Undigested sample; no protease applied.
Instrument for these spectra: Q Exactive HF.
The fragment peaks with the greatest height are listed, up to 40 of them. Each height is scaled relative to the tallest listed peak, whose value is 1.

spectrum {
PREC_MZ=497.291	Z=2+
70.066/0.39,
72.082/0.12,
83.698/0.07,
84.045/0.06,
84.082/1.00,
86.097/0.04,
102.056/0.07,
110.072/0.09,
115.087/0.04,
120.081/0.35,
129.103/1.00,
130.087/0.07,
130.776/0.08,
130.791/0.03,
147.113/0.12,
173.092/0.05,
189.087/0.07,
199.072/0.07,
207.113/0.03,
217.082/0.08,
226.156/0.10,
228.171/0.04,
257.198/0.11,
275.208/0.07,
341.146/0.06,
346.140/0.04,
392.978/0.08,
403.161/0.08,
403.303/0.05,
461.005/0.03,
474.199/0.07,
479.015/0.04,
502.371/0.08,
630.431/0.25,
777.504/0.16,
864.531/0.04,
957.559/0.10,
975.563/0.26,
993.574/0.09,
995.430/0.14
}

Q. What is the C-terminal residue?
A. K (lysine).

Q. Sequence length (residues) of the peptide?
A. A total of 9 residues.

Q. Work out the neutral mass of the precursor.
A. Mass (neutral) 992.567 Da, computed as (m/z − 1.00728) × 2.

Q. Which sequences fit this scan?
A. ESFGAVKKK
Conf.: 99%
Competing matches: -

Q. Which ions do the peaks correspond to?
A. imm. K-NH3 84.082; y1-H2O 129.103; imm. F 120.081; y6 630.431; y7 777.504; imm. V 72.082; y1 147.113; y2-H2O 257.198; precursor 993.574; b4-H2O 403.161; b2 217.082; y4 502.371; y1-NH3 130.087; b2-H2O 199.072; a2 189.087; b5-H2O 474.199; y2 275.208; a1 102.056; imm. E-H2O 84.045; y3 403.303; b3-H2O 346.140; y8 864.531

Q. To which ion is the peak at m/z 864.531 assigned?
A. The peak at m/z 864.531 is y8: the last 8 residues (SFGAVKKK), charge 1+.

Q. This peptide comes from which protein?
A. NAD kinase (NADK, O95544), residues 152 to 160.

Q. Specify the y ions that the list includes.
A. y1, y2, y3, y4, y6, y7 and y8.